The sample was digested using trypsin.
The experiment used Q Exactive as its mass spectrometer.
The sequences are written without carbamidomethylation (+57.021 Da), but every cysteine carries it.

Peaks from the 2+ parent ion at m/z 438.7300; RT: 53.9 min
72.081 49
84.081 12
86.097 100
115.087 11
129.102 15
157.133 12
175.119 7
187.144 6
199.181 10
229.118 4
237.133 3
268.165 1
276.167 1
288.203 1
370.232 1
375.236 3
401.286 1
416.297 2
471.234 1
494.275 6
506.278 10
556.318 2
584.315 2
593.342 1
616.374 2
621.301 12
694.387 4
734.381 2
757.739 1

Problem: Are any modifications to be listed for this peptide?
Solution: No modifications to list.

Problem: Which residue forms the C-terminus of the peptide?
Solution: Arginine (R).

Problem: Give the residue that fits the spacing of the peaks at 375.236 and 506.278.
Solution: Gap: 131.042 | Match: methionine (M) | Residue mass: 131.040

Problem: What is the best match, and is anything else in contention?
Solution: AALDMVTR, probability 0.90

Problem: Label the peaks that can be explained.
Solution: 72.08 (imm V); 86.10 (imm L/I); 115.09 (a_2); 175.12 (y_1); 229.12 (internal LD); 276.17 (y_2); 375.24 (y_3); 506.28 (y_4); 621.30 (y_5); 734.38 (y_6)

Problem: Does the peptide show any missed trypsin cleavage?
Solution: Missed sites: 0.